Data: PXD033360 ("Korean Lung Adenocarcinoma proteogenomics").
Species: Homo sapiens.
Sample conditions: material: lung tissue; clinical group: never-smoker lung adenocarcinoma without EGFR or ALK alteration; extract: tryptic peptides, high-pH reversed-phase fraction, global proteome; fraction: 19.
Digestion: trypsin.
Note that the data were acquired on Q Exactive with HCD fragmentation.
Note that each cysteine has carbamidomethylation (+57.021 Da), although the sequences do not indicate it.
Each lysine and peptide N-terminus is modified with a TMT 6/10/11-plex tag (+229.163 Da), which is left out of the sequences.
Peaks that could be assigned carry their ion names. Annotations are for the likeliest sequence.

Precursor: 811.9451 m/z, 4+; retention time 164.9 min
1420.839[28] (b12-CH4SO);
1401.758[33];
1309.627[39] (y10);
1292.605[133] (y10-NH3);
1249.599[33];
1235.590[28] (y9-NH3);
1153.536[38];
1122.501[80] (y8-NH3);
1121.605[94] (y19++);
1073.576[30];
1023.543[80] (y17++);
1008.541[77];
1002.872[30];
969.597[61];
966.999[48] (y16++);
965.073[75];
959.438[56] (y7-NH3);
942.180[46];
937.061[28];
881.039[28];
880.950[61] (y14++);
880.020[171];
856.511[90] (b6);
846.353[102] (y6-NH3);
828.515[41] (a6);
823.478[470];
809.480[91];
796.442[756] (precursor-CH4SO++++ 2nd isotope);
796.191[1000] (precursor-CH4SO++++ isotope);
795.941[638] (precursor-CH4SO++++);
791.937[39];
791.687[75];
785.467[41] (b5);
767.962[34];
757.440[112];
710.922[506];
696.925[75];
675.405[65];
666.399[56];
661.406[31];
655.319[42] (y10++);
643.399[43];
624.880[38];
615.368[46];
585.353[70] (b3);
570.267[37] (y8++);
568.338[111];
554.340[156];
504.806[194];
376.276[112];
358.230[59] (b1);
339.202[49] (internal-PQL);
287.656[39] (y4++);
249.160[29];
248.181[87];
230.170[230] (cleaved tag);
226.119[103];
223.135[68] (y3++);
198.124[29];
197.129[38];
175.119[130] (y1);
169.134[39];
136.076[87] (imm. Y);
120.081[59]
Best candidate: QLNLSAM[+15.9949]PVLTAPQLIGLYICEENRR
Est. probability: 90%
Modifications: oxidation on M7; Calculated monoisotopic mass: 3243.7311 Da; Cleavages seen: 13 of 25; Precursor neutral mass: 3243.751 Da; Residues the ladder does not order: L2-N3, L4-S5, P8-V9, T11-A12, P13-I16, G17-L18, Y19-E22, N24-R25